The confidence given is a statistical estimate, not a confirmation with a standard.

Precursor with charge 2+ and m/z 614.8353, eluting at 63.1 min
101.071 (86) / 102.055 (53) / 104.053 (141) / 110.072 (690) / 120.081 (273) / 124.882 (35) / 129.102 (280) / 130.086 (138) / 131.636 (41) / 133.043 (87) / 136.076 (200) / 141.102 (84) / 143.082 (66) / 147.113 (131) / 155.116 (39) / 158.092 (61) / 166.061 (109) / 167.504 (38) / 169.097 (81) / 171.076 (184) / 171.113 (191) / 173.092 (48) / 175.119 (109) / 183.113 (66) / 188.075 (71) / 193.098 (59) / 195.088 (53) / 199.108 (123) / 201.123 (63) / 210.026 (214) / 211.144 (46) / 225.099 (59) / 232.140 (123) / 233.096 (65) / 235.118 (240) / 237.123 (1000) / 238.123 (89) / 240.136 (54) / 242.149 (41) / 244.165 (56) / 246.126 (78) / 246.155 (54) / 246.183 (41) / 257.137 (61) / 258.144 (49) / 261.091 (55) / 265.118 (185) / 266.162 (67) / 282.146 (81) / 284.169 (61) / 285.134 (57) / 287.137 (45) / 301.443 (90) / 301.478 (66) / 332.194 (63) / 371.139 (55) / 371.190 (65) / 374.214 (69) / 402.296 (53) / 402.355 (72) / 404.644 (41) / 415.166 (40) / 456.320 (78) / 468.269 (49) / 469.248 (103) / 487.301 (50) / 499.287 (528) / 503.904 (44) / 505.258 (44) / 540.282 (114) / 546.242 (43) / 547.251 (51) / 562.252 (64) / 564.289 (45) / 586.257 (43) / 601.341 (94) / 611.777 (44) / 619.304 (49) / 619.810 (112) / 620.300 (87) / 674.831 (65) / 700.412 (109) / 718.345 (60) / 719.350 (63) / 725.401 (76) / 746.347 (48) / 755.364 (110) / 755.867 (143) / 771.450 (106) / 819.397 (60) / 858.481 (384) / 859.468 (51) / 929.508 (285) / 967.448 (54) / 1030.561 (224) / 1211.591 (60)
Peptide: TPTASAVNLAGAR
ID confidence: secure
Elemental formula: C51H89N17O18 | Explained intensity: 19% | Cleavages seen: 10 of 12 | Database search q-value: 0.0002 | Neutral mass: 1227.656 Da | Order not fixed by the main ion series: T1-P2, A10-G11
Marked peaks: 158.092: y1-NH3; 171.113: a2; 175.119: y1; 199.108: b2; 246.155: y2; 282.146: b3-H2O; 371.190: b4; 374.214: y4; 487.301: y5; 601.341: y6; 700.412: y7; 771.450: y8; 858.481: y9; 929.508: y10; 1030.561: y11

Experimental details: Sample origin: Sus scrofa domesticus. Digested with trypsin. Instrument used: Q Exactive HF. Fragmentation used: HCD.